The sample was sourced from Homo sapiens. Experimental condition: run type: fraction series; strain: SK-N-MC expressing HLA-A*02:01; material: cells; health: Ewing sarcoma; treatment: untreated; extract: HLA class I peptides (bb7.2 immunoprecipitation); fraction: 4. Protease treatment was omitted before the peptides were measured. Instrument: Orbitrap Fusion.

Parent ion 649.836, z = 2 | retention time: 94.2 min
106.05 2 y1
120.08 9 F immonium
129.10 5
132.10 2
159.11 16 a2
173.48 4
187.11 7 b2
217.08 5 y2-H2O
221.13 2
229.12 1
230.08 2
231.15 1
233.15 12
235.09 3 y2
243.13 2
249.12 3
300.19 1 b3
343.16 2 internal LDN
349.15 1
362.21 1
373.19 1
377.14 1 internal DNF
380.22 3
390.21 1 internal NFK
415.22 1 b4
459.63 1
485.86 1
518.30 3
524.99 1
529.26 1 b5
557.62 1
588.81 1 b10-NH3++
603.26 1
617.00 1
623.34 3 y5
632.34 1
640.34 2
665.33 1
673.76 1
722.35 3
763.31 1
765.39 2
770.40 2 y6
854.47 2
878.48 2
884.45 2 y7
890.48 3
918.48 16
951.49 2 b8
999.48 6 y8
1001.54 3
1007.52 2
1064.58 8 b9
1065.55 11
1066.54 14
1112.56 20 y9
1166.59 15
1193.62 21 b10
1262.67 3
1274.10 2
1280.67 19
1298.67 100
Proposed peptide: SVLDNFKFLES
Estimated probability: 99%
Molecular formula: C60H91N13O19; Monoisotopic mass: 1297.6554 Da; Organism: Homo sapiens; Neutral mass: 1297.657 Da; Stretches of unproven order: S1-V2, K7-F8
Likely co-fragmented peptide: KIFEM(ox)GPVFTL, charge 2, m/z 649.35; its peaks: y1 at 132.10, y2 at 233.15, y3 at 380.22, b4 at 518.30, b5 at 665.33, b6 at 722.35, b8 at 918.48, b10 at 1166.59